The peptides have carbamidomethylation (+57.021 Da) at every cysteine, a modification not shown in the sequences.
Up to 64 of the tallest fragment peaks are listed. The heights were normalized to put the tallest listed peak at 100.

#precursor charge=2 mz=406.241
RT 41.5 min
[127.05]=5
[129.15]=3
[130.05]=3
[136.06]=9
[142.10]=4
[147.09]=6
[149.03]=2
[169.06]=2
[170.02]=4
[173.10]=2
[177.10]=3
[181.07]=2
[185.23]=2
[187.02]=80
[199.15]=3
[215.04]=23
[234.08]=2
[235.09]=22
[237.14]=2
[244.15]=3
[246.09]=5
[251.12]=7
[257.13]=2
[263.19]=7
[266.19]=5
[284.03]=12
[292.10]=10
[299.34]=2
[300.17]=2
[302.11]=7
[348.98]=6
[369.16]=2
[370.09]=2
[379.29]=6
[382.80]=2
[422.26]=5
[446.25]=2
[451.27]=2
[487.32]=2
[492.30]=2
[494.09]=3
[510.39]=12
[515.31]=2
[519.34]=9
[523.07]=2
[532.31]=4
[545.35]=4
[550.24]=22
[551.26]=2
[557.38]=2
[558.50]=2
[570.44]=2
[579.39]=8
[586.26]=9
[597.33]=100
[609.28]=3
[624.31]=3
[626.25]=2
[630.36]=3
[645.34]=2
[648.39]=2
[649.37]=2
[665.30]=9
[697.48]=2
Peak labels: 147.09 is y1+ | 510.39 is y4+ | 597.33 is y5+ | 215.04 is b2+ | 302.11 is b3+ | 665.30 is b6+ | 129.15 is y1-H2O+ | 130.05 is y1-NH3+ | 266.19 is y2-H2O+ | 379.29 is y3-H2O+ | 579.39 is y5-H2O+ | 187.02 is a2+ | 284.03 is y2+ or b3-H2O+
Call: DVSLIHK (0.98)
Modified residues: none | Chemical formula: C36H62N10O11 | Bond coverage: 3 of 6 | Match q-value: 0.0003 | Observed mass: 810.467 Da

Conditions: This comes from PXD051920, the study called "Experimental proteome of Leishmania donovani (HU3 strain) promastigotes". The sample under study is from Leishmania donovani. Sample conditions: strain: HU3; material: promastigote cells; time: mid-logarithmic growth phase; medium: RPMI with 10% fetal bovine serum and hemin. Digest: trypsin. MS/MS acquired on LTQ Orbitrap Velos. Low-resolution MS/MS; allow 0.5 m/z on fragment masses.